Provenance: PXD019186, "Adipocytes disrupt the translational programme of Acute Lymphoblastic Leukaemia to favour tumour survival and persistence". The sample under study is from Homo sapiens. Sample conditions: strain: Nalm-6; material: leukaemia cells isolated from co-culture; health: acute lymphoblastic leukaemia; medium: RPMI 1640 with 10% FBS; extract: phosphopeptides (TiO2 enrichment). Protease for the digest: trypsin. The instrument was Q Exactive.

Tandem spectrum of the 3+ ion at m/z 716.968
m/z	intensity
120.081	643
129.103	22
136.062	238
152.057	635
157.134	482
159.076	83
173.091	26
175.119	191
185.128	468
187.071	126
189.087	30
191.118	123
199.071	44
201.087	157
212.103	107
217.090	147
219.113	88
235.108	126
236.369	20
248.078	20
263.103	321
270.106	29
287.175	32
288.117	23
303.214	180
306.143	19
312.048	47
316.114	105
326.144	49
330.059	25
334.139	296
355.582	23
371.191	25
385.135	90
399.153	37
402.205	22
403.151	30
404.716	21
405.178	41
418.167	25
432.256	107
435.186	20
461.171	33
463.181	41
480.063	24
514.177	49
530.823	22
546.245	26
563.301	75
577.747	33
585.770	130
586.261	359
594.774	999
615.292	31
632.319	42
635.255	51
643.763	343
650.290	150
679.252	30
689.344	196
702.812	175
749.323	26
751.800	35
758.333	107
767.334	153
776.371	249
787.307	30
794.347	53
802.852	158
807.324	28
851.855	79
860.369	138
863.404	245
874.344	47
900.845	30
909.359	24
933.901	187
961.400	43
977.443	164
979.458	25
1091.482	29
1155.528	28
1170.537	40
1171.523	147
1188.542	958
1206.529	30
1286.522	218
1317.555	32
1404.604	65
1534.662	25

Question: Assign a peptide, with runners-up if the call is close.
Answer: IAFDAESEPNNSSGS(+79.97)MEKR (99%)

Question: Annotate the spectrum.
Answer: 594.77 [y11-H3PO4 2+], 1188.54 [y11-H3PO4], 120.08 [immonium F], 157.13 [a2], 185.13 [b2], 643.76 [y11 2+], 263.10 [int. FD], 334.14 [int. AFD], 776.37 [y7-H3PO4], 863.40 [y8-H3PO4], 1286.52 [y11], 689.34 [y6-H3PO4], 175.12 [y1], 933.90 [y17-H3PO4 2+], 303.21 [y2], 702.81 [y13-H3PO4 2+], 977.44 [y9-H3PO4], 802.85 [y15-H3PO4 2+], 201.09 [int. AE], 767.33 [y14-H3PO4 2+], 860.37 [y16-H3PO4 2+], 187.07 [int. DA], 235.11 [int. FD-CO], 191.12 [int. AF-CO], 432.26 [y3], 212.10 [int. PN], 316.11 [int. DAE], 219.11 [int. AF], 159.08 [int. DA-CO], 563.30 [y4], 1404.60 [y13-H3PO4], 635.26 [y11-NH3 2+], 326.14 [int. PNN], 874.34 [y7], 632.32 [y5-H3PO4], 463.18 [int. FDAE], 405.18 [int. AFDA], 751.80 [y13 2+], 787.31 [y6], 900.85 [y16-NH3 2+], 1091.48 [y10-H3PO4], 270.11 [int. AES-H2O], 807.32 [y14-H2O 2+], 173.09 [int. AE-CO], 546.25 [y10-H3PO4 2+], 909.36 [y16 2+], 288.12 [int. AES]

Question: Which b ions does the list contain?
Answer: b2.